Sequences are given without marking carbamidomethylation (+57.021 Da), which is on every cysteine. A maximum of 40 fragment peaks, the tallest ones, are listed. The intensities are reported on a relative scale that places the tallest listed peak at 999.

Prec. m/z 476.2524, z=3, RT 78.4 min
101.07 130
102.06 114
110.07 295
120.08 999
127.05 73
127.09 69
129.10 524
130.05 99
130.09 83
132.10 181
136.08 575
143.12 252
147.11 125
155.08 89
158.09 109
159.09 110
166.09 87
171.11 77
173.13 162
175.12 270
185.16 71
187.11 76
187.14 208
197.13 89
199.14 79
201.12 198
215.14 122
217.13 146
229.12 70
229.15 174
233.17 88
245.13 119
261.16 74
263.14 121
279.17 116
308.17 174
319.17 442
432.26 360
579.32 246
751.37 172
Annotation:
m/z 175.12: y1
m/z 319.17: y3
m/z 432.26: y4
m/z 171.11: b2
m/z 308.17: b3
m/z 579.32: b6
m/z 751.37: b8
m/z 158.09: y1-NH3
m/z 143.12: a2
m/z 127.09: int GP-CO
m/z 155.08: int GP
m/z 187.14: int IT-CO
m/z 197.13: int IT-H2O
m/z 215.14: int IT
m/z 217.13: int PF-CO
m/z 233.17: int FL-CO
m/z 245.13: int PF
m/z 261.16: int FL
m/z 110.07: immonium H
m/z 120.08: immonium F
Ranked matches:
1. GLHITGDGPFLGSR | firm, 99%
Chemical formula: C63H99N19O19
Calculated monoisotopic mass: 1425.7365 Da
Precursor error: -0.8 ppm
Cleavages seen: 7 of 13
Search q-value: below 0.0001
Source protein: Long-chain-fatty-acid--CoA ligase 6 (acsl6, A0AC58IBQ5)
Position in protein: 123-136
Precursor neutral mass: 1425.735 Da

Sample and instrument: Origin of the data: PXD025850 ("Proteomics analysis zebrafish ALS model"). The sample was sourced from Danio rerio. The sample: material: whole larvae; time: 6 days post fertilization. The protein sample was treated with trypsin for digestion. Analysis was carried out on Q Exactive.